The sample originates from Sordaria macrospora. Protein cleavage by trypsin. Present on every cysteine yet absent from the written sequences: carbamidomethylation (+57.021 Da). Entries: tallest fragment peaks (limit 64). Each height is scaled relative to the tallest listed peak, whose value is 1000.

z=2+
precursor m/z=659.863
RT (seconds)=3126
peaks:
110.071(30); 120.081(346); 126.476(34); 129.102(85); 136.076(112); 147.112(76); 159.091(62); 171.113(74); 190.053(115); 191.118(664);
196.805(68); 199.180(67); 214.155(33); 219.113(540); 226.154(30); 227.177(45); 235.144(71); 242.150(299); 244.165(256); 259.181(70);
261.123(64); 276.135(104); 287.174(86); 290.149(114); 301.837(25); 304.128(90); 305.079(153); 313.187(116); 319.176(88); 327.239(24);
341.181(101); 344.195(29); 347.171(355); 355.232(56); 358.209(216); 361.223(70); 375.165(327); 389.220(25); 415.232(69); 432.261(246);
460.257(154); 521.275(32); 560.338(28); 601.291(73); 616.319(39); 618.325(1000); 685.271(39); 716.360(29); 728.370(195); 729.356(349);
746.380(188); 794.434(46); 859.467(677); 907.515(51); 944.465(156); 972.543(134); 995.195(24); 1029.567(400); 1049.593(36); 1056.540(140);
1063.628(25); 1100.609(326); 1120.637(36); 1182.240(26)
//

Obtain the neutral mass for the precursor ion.
By the relation M = (m/z − 1.00728) × 2, M is 1317.711 Da.

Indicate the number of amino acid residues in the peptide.
Peptide length = 12 residues.

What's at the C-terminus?
Lysine, i.e. K.

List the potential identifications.
AFAGIIQPYNPK [0.99]

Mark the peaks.
147.112	y1
244.165	y2
358.209	y3
521.275	y4
618.325	y5
746.380	y6
859.467	y7
972.543	y8
1029.567	y9
1100.609	y10
219.113	b2
290.149	b3
347.171	b4
460.257	b5
129.102	y1-H2O
226.154	y2-H2O
341.181	y3-NH3
601.291	y5-NH3
729.356	y6-NH3
191.118	a2
319.176	a4
432.261	a5
171.113	GI internal
199.180	II-CO internal
214.155	IQ-CO internal
227.177	II internal
242.150	IQ internal
261.123	PY internal
276.135	FAG internal
355.232	IIQ internal
375.165	PYN internal
389.220	FAGI internal
120.081	imm. F
136.076	imm. Y

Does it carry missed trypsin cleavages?
There are none.

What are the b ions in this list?
b2, b3, b4 and b5.

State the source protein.
ubiquitinyl hydrolase 1 (SMACR_07560, A0A8S8ZUB5), residues 100 to 111.